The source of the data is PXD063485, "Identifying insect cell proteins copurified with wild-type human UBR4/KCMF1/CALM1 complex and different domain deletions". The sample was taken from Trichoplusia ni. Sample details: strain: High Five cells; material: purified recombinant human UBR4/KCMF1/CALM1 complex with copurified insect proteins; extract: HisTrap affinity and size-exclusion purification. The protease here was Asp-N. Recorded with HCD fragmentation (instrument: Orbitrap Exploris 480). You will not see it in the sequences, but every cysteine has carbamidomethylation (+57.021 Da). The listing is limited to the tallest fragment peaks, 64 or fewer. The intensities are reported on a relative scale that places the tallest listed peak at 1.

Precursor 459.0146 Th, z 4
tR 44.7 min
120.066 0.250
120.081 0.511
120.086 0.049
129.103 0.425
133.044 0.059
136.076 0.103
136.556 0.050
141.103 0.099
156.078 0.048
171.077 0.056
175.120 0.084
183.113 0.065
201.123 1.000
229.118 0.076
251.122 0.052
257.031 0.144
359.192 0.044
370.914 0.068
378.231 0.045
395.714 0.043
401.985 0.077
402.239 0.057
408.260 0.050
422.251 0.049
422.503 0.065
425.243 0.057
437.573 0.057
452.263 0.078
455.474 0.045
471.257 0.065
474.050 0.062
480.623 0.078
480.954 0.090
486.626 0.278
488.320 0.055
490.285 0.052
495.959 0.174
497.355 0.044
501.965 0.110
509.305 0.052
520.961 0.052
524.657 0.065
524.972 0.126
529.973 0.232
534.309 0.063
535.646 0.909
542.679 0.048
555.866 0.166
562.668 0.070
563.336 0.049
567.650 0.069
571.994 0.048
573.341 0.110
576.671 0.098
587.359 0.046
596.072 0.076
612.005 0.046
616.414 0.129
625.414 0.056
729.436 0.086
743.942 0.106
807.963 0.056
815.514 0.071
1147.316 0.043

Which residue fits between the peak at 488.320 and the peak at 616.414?
The gap comes to 128.094. The residue that fits is lysine (K), residue mass 128.095.

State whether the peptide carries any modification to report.
None.

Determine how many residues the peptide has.
The peptide has 15 residues.

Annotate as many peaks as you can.
y1 +T (120.066); y4 +RVL (488.320); y5 +K (616.414); y7 +AQ (815.514); y7^2 (408.260); y10^2 +KTE (587.359); y12^2 +QR (729.436); y12^3 (486.626); y13^3 +F (535.646); y13^4 (401.985); y14^3 +L (573.341); b2 +DL (229.118); b13^3 (534.309); b14^3 +L (571.994); a2 (201.123); internal-KTE (359.192); internal-KRVL (497.355); imm F (120.081); y13^4 iso1 (402.239)

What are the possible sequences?
DLFQRKTEAQKRVLT [confident]